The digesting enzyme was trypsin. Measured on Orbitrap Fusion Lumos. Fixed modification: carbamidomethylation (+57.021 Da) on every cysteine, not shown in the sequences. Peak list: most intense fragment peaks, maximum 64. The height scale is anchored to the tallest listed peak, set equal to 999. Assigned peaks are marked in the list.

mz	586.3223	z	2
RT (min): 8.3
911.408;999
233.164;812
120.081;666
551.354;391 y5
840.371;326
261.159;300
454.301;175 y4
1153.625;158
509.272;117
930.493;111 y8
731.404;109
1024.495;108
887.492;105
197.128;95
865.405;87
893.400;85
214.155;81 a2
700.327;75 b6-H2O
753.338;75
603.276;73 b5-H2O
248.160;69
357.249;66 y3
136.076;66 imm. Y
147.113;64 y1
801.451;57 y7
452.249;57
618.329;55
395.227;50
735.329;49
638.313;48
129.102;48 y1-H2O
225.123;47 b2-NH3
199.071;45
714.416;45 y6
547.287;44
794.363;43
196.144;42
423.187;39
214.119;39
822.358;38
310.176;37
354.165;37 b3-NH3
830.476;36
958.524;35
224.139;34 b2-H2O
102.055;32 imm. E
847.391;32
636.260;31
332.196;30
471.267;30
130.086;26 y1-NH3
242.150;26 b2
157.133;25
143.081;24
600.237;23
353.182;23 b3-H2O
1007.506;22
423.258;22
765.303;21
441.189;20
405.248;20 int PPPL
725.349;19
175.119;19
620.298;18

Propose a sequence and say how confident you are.
QLESYPPPLK (0.99)

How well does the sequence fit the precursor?
The error is +1.3 ppm, given a calculated m/z of 586.3215.